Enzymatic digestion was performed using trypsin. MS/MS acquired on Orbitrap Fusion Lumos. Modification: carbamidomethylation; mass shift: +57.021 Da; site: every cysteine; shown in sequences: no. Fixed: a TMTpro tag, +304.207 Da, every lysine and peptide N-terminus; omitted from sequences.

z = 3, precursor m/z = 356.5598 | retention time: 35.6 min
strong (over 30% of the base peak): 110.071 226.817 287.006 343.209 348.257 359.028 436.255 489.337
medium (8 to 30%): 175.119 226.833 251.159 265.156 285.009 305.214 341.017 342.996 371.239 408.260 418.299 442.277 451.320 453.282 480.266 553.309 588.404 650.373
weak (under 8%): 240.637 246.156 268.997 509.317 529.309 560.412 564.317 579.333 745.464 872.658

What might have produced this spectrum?
IAVHPAR - very high, 99%

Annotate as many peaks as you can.
110.071 -> immonium H, 175.119 -> y1, 240.637 -> y4(2+), 246.156 -> y2, 305.214 -> whole tag, 343.209 -> y3, 418.299 -> b1, 480.266 -> y4, 489.337 -> b2, 560.412 -> a3, 579.333 -> y5, 588.404 -> b3, 650.373 -> y6